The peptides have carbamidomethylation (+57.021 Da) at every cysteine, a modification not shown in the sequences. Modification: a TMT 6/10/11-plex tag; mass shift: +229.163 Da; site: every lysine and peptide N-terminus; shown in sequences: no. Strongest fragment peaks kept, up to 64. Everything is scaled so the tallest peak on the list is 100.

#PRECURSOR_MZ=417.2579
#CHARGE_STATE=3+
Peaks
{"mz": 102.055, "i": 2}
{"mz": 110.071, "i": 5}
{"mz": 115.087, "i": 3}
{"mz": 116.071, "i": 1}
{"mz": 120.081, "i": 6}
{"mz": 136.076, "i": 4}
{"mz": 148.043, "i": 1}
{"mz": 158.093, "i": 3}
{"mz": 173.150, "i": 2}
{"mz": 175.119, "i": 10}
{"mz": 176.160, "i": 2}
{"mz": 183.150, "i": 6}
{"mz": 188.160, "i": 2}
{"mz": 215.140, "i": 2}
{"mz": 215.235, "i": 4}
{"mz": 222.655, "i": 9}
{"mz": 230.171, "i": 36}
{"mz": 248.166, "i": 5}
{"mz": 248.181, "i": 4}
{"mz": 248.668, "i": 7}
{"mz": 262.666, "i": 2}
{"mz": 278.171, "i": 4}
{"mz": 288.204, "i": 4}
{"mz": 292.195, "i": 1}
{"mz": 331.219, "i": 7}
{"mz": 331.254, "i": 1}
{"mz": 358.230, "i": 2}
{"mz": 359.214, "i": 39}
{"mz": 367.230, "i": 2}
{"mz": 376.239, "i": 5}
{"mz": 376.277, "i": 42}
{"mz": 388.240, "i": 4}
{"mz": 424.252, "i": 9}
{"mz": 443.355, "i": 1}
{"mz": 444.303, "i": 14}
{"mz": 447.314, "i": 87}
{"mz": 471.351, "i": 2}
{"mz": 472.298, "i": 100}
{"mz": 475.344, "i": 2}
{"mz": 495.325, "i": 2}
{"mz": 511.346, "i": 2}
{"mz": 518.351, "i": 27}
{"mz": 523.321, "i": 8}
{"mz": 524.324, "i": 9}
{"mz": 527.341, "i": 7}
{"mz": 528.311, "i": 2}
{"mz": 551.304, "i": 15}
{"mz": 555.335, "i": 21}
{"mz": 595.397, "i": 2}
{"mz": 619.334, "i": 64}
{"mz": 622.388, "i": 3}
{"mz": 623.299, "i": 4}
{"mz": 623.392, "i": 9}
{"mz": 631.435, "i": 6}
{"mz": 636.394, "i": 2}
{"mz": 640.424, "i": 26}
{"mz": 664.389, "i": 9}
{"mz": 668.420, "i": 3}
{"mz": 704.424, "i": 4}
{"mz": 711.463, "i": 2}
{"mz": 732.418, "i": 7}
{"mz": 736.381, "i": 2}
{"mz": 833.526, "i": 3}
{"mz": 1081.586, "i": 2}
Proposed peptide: EIM(+15.99)LAAK (prob. 99%)
Mods: oxidation on M3; Molecular formula: C50[13C]8H102N10[15N]2O15S; Precursor mass error: +0.1 ppm; Bond coverage: 6 of 6; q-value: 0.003; Residues the ladder does not order: none
Ions assigned:
- y1, 376.28
- y2, 447.31
- y3, 518.35
- y4, 631.44
- b1, 359.21
- b2, 472.30
- b3, 619.33
- b4, 732.42
- b3-CH4SO, 555.34
- b4-CH4SO, 668.42
- a1, 331.22
- a2, 444.30
- a4, 704.42
- Imm-E, 102.06
- intact tag, 230.17

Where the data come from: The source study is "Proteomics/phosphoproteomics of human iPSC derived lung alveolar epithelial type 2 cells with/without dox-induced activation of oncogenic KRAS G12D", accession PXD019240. The origin of the sample is Homo sapiens. Experimental condition: strain: iPSC line with NKX2-1 GFP and SFTPC tdTomato reporters; material: iPSC-derived alveolar epithelial type 2 cells; genotype: doxycycline-inducible KRAS G12D in AAVS1; extract: whole proteome; tmt mix: doxycycline vs vehicle. Digested with trypsin. Mass spectrometer used: Q Exactive HF-X. Fragments with a clear isotope pattern were recalculated as singly charged ions.